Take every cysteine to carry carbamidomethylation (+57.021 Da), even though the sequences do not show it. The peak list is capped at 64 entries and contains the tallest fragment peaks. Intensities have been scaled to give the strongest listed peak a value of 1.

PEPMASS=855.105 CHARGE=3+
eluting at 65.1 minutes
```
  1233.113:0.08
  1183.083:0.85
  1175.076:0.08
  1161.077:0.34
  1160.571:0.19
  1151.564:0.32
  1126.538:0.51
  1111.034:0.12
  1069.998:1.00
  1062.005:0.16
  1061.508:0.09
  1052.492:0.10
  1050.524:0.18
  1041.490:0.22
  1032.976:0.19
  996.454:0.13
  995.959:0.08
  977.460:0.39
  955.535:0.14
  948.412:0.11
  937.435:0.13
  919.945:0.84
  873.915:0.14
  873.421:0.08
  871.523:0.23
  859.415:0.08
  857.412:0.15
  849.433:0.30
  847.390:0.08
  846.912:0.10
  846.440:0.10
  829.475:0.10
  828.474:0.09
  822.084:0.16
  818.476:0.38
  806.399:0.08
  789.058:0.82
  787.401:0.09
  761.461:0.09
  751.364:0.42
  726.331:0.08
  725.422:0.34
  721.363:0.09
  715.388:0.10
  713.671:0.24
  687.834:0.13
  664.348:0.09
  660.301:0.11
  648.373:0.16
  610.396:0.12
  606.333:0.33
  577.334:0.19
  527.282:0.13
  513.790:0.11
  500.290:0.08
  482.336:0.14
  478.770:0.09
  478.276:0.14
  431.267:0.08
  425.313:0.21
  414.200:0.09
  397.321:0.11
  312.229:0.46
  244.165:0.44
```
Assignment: VVLLGQDPYHDDGQAHGLAFSVPK
Confidence: confident
Chemical formula: C116H175N31O35
Monoisotopic mass: 2562.2867 Da
Intensity explained: 75%
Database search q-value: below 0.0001
Residues whose order the peaks leave open: P8-H10, G13-Q14, F20-S21, P23-K24
Fragment matches:
- y2, 244.165
- b3, 312.229
- internal LGQD, 414.200
- b4, 425.313
- y9²⁺, 478.276
- b5, 482.336
- y10²⁺, 513.790
- y5, 577.334
- y12²⁺, 606.333
- b6, 610.396
- y6, 648.373
- y14²⁺, 721.363
- b7, 725.422
- y21³⁺, 751.364
- y7, 761.461
- y22³⁺, 789.058
- y8, 818.476
- y23³⁺, 822.084
- parent-NH3³⁺, 849.433
- b16²⁺, 873.421
- b16²⁺ 13C, 873.915
- y17²⁺, 919.945
- y9, 955.535
- y18²⁺, 977.460
- y19-NH3²⁺, 1032.976
- y19²⁺, 1041.490
- y20²⁺, 1069.998
- b21²⁺, 1111.034
- y21²⁺, 1126.538
- b22-H2O²⁺, 1151.564
- b22²⁺, 1160.571
- b22²⁺ 13C, 1161.077
- y22²⁺, 1183.083

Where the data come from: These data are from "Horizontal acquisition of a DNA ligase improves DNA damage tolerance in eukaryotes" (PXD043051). The material is from Adineta vaga. The sample: material: whole animal soluble protein extract. The enzyme used for digestion was trypsin. Instrument | timsTOF Pro.